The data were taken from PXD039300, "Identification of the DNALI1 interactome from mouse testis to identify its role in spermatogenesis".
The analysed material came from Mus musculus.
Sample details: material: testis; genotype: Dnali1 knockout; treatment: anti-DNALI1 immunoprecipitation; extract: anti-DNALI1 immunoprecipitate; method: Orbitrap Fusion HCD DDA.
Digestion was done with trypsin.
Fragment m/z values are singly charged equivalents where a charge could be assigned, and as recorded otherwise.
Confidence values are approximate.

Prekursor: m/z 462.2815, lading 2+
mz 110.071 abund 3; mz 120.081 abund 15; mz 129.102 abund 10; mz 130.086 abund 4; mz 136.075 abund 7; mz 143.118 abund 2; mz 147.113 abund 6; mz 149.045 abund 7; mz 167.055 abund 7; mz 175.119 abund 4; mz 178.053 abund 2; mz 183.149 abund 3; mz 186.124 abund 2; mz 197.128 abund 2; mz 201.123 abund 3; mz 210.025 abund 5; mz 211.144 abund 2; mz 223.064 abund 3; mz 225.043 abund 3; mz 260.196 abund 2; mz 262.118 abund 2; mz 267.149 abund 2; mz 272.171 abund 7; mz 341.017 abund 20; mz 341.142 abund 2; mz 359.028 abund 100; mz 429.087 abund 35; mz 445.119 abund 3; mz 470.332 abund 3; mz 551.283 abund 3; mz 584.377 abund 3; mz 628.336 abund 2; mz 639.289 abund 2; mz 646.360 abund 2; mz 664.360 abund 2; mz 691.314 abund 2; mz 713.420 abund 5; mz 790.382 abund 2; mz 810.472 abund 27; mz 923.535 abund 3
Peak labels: 129.102 y(1)-H2O, 130.086 y(1)-NH3, 147.113 y(1), 183.149 a(2), 211.144 b(2), 260.196 y(2), 470.332 y(4), 551.283 b(5), 584.377 y(5), 646.360 b(6)-H2O, 664.360 b(6), 713.420 y(6), 810.472 y(7)
Match: LPENPLLK (confident, 99%)
Formula: C43H74N10O12
Calculated mass: 922.5488 Da
Source protein: Protein disulfide-isomerase-like protein of the testis (Pdilt, Q9DAN1)
Residues: 523-530
Organism: Mus musculus
Measured neutral mass: 922.548 Da